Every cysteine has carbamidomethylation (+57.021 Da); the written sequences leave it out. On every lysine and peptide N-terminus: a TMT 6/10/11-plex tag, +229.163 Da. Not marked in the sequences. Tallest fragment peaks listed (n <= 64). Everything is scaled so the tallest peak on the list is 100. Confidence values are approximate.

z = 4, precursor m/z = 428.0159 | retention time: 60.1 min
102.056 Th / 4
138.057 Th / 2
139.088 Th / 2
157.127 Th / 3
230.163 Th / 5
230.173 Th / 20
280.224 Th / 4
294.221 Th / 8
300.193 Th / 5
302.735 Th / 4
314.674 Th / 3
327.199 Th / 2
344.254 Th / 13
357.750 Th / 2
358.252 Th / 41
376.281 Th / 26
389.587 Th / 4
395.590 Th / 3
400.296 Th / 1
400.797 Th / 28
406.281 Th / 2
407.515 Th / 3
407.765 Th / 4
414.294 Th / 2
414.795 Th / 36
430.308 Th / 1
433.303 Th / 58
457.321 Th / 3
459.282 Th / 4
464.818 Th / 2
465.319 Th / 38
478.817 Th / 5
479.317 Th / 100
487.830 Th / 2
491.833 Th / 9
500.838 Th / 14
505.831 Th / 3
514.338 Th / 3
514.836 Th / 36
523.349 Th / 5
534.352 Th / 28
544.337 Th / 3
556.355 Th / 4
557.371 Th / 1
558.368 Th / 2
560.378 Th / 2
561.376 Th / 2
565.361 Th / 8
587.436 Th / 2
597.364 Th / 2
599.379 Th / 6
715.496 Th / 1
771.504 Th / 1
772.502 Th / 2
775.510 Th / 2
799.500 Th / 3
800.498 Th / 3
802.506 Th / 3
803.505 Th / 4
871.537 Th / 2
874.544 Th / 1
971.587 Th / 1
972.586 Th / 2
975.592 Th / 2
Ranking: {"KQLEAM(+15.99)TGK": "99%"}
Mods: oxidation on M6
Chemical formula: C66[13C]12H136N15[15N]3O21S
Theoretical neutral mass: 1708.0162 Da
Precursor error: +10.7 ppm
Share of listed intensity explained: 61%
Bond coverage: 8 of 8
Protein match: Small ribosomal subunit protein uS3 (rpsC, B8G1X2)
Measured neutral mass: 1708.034 Da
Order not shown by the fragments: none
What each peak is: {"376.281": "y1", "433.303": "y2", "534.352": "y3", "587.436": "b1", "294.221": "b1^2+", "715.496": "b2", "358.252": "b2^2+", "414.795": "b3^2+", "479.317": "b4^2+", "514.836": "b5^2+", "406.281": "b3-NH3^2+", "505.831": "b5-H2O^2+", "102.056": "immonium E", "230.173": "whole tag"}

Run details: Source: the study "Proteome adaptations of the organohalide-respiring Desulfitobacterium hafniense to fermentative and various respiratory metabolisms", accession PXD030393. Source organism: Desulfitobacterium hafniense DCB-2. Recorded for this sample: strain: DCB-2; material: cells; extract: OFF-Gel peptide fraction; fraction: 11. Proteins were subjected to digestion with trypsin. Spectra were acquired by HCD fragmentation; the instrument was Orbitrap Fusion Lumos.